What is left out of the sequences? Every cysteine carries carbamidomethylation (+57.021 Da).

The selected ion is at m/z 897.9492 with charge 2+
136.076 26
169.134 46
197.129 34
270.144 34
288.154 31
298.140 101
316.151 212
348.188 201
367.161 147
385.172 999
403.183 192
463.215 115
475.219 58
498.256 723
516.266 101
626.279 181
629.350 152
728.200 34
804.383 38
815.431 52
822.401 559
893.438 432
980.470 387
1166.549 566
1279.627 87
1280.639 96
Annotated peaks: 348.188 y4; 463.215 y5; 626.279 y6; 822.401 y8; 893.438 y9; 980.470 y10; 1166.549 y11; 1279.627 y12; 316.151 b3; 403.183 b4; 516.266 b5; 629.350 b6; 815.431 b7; 804.383 y8-H2O; 298.140 b3-H2O; 385.172 b4-H2O; 498.256 b5-H2O; 288.154 a3; 169.134 PV-CO internal; 197.129 PV internal; 475.219 PVYD internal; 136.076 Y immonium; 1280.639 y12 13C
Possible identities:
  [+27.9949]-STVSLIWSAPVYDGGSK (80%)
Precursor neutral mass: 1793.884 Da

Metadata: The sample was sourced from Mus musculus. Laser microdissection of type I and II soleus fiber sarcoplasm; formic acid lysis, reduction/alkylation, tryptic digestion; ~200 ng peptides on UltiMate 3000 nano LC coupled to Q Exactive, label-free DDA; Mascot search, spectral counting. The sample: material: soleus muscle fiber sarcoplasm, laser-microdissected; extract: tryptic digest. Enzyme: trypsin. MS/MS acquired on Q Exactive.